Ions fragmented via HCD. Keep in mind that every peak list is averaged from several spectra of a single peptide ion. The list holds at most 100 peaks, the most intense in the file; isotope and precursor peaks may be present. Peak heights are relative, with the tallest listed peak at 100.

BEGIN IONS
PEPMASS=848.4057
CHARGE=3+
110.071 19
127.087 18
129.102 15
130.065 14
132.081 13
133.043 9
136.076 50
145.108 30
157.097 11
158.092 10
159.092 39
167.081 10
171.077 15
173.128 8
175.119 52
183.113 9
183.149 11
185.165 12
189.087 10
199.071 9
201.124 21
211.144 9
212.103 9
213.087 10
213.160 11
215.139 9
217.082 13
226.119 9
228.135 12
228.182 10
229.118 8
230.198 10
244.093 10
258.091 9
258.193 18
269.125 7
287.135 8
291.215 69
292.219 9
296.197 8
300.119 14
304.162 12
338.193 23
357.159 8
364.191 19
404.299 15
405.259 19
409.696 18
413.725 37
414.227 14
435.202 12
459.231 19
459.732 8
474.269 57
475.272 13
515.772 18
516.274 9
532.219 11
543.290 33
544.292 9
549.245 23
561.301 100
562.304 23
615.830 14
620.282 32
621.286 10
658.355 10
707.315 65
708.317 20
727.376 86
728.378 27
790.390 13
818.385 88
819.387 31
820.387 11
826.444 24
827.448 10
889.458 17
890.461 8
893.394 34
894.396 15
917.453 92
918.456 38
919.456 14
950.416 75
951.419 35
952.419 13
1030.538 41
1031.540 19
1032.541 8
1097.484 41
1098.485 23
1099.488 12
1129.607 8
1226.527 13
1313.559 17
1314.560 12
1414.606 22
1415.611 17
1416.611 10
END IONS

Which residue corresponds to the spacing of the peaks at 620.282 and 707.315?
The observed gap, 87.033, agrees with the residue mass of serine (S), 87.032.

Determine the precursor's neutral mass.
From (m/z − 1.00728) × 3 we get 2542.195 Da.

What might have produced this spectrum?
(+144.10)-ITDSPC(+57.02)VLVTSEFGWSANMER
Probability: 0.99
Competing matches: none in contention

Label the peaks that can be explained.
561.301 [b4]; 917.453 [b7]; 818.385 [b6]; 950.416 [y8]; 707.315 [y6]; 474.269 [b3]; 175.119 [y1]; 1097.484 [y9]; 1030.538 [b8]; 159.092 [imm(W)]; 918.456 [b7 13C]; 951.419 [y8 13C]; 893.394 [y7]; 543.290 [b4-H2O]; 620.282 [y5]; 819.387 [b6 13C]; 145.108 [cleaved tag]; 562.304 [b4 13C]; 549.245 [y4]; 1098.485 [y9 13C]; 1414.606 [y12]; 201.124 [int VT]; 708.317 [y6 13C]; 1031.540 [b8 13C]; 258.193 [b1]; 1313.559 [y11]; 889.458 [a7]; 1415.611 [y12 13C]; 894.396 [y7 13C]; 171.077 [int TS-H2O]; 919.456 [b7 13C2]; 300.119 [int DSP]; 952.419 [y8 13C2]; 790.390 [a6]; 1226.527 [y10]; 217.082 [int TD]; 475.272 [b3 13C]; 185.165 [int VL-CO]; 435.202 [y3]; 304.162 [y2]; 1099.488 [y9 13C2]; 1314.560 [y11 13C]; 820.387 [b6 13C2]; 532.219 [y4-NH3]; 213.160 [int VL]; 1416.611 [y12 13C2]; 621.286 [y5 13C]; 189.087 [int TS]; 658.355 [b5]; 158.092 [y1-NH3]; 230.198 [a1]; 199.071 [int TD-H2O]; 183.113 [int VT-H2O]; 133.043 [imm(C(cam))]; 258.091 [int PC(+57.02)]; 544.292 [b4-H2O 13C]; 357.159 [int PC(+57.02)V]; 287.135 [y2-NH3]; 1032.541 [b8 13C2]; 890.461 [a7 13C]; 173.128 [int VT-CO]; 1129.607 [b9]

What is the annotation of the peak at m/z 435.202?
m/z 435.202 is due to y3, that is, the last 3 residues (MER), charge 1+.